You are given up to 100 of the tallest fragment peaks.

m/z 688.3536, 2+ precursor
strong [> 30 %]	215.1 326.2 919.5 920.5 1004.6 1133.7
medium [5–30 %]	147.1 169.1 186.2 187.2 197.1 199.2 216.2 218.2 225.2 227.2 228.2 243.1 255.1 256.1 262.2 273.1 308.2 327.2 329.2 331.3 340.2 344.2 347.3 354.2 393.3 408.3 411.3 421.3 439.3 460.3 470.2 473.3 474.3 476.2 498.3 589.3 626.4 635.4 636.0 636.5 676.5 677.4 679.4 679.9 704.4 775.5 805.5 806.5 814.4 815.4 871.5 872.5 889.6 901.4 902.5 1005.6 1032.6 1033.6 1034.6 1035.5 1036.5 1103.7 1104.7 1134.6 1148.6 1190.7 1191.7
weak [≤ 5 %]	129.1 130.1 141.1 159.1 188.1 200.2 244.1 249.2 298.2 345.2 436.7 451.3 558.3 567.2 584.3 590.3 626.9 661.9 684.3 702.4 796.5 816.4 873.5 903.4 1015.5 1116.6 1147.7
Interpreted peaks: y1-H2O at 129.1 | y1 at 147.1 | a2 at 215.1 | y2 at 218.2 | b2-H2O at 225.2 | b2 at 243.1 | b3-H2O at 326.2 | y3 at 331.3 | b3 at 344.2 | b4-H2O at 439.3 | y4 at 460.3 | y5 at 589.3 | y5 M+1 at 590.3 | precursor-H2O 2+ at 679.4 | y6 at 704.4 | y7 at 805.5 | y7 M+1 at 806.5 | y8-NH3 at 902.5 | y8-NH3 M+1 at 903.4 | y8 at 919.5 | y8 M+1 at 920.5 | y9-NH3 at 1015.5 | y9 at 1032.6 | y9 M+1 at 1033.6 | y10-NH3 at 1116.6 | y10 at 1133.7 | y10 M+1 at 1134.6
First choice: ELTINTDEELAK
ID confidence: 99%
Elemental formula: C58H98N14O24
Calculated mass: 1374.6878 Da
Precursor mass error: +3.5 ppm
Cleavages seen: 10 of 11
Order not fixed by the main ion series: E1-L2

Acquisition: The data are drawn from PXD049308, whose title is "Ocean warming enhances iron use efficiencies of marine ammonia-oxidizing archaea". Material from Nitrosopumilus maritimus SCM1 was analysed. Recorded for this sample: strain: SCM1; material: whole cells; medium: trace metal clean medium with 1 mM ammonia. Protease used: trypsin. Mass spectrometer: Orbitrap Fusion. Expect fragment mass errors of up to 0.5 m/z.